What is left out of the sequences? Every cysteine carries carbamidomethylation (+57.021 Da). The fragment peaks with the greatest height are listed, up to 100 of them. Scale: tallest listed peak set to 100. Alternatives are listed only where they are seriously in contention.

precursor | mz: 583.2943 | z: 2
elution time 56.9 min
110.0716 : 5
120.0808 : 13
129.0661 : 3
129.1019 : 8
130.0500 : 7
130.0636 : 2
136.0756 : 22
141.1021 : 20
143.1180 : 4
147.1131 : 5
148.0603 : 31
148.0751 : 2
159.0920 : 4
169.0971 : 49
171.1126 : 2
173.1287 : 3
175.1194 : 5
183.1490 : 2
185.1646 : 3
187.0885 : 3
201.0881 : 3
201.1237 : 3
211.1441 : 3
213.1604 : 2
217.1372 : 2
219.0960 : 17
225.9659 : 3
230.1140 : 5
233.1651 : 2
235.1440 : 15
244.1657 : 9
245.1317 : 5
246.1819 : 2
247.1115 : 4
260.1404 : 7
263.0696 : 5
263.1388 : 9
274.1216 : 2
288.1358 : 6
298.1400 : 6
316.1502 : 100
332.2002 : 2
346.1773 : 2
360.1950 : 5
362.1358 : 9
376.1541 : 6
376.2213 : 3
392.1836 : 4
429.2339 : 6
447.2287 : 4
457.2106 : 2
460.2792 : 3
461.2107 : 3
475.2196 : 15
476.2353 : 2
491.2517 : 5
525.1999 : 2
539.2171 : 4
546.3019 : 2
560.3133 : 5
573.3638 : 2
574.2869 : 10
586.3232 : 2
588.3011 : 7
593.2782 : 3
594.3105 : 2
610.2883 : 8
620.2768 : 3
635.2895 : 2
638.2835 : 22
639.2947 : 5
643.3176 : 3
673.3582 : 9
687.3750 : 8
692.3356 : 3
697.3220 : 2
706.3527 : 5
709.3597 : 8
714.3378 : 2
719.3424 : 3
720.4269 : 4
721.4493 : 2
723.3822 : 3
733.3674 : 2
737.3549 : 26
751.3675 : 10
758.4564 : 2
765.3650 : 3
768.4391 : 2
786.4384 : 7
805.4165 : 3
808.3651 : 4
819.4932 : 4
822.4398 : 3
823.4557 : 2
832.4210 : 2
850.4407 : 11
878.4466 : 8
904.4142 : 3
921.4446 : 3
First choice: VYLN[Deamidated]M[Oxidation]VLPAE
Conf.: 99%
Mods: deamidation on N4 and oxidation on M5 | Intensity explained: 67% | Bond coverage: 8 of 9 | Order not fixed by the main ion series: V1-Y2
Ion assignments:
mz,ion
148.0603,y1
219.0960,y2
316.1502,y3
429.2339,y4
263.1388,b2
376.2213,b3
491.2517,b4
638.2835,b5
737.3549,b6
850.4407,b7
130.0500,y1-H2O
201.0881,y2-H2O
298.1400,y3-H2O
245.1317,b2-H2O
620.2768,b5-H2O
673.3582,b6-CH4SO
719.3424,b6-H2O
786.4384,b7-CH4SO
832.4210,b7-H2O
235.1440,a2
610.2883,a5
709.3597,a6
822.4398,a7
574.2869,p-H2O 2+
141.1021,PA-CO internal
169.0971,PA internal
183.1490,LP-CO internal
185.1646,VL-CO internal
211.1441,LP internal
213.1604,VL internal
247.1115,M[Oxidation]V internal
263.0696,N[Deamidated]M[Oxidation] internal
360.1950,M[Oxidation]VL internal
362.1358,N[Deamidated]M[Oxidation]V internal
376.1541,LN[Deamidated]M[Oxidation] internal
392.1836,YLN[Deamidated] internal
475.2196,LN[Deamidated]M[Oxidation]V internal
539.2171,YLN[Deamidated]M[Oxidation] internal
136.0756,imm. Y

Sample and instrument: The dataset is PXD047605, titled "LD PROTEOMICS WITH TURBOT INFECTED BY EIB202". The biological material was derived from Scophthalmus maximus. Sample conditions: material: liver lipid droplets; time: 48 hours post-injection; treatment: PBS injection (control). Peptides were produced with trypsin as the protease. Instrument = Q Exactive HF; fragmentation = HCD.